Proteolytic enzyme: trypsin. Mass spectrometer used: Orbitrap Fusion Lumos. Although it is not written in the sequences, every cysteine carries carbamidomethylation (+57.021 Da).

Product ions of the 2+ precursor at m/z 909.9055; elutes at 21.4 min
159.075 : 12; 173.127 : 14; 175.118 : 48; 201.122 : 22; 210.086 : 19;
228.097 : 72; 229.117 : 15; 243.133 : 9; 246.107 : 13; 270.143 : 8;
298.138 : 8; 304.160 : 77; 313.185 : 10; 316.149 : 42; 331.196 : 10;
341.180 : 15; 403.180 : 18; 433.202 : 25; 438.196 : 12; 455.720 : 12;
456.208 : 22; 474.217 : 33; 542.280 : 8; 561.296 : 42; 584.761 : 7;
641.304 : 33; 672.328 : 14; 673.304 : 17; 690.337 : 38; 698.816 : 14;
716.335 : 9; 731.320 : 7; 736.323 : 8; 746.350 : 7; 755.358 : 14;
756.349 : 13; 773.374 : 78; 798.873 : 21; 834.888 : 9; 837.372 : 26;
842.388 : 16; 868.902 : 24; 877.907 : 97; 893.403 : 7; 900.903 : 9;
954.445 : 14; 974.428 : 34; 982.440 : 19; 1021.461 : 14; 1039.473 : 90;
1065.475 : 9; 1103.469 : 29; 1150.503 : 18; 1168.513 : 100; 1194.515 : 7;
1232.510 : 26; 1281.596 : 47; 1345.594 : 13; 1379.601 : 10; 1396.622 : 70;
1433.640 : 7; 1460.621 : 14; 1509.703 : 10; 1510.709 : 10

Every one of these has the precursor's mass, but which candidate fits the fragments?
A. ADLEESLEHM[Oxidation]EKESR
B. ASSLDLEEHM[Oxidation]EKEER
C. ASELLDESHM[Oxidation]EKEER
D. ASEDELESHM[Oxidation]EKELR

B (ASSLDLEEHM[Oxidation]EKEER).

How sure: 0.99
Peak labels:
175.118: y1
304.160: y2
433.202: y3
561.296: y4
690.337: y5
837.372: y6
974.428: y7
1103.469: y8
1232.510: y9
1345.594: y10
673.304: y10(2+)
1460.621: y11
159.075: b2
246.107: b3
474.217: b5
716.335: b7
982.440: b9
672.328: y5-H2O
773.374: y6-CH4SO
1039.473: y8-CH4SO
1168.513: y9-CH4SO
1281.596: y10-CH4SO
641.304: y10-CH4SO(2+)
1396.622: y11-CH4SO
1509.703: y12-CH4SO
228.097: b3-H2O
341.180: b4-H2O
456.208: b5-H2O
1065.475: b10-CH4SO
1194.515: b11-CH4SO
954.445: a9
877.907: parent-CH4SO(2+)
900.903: parent-H2O(2+)
298.138: internal SLD-H2O
316.149: internal SLD
403.180: internal SSLD
1510.709: y12-CH4SO 13C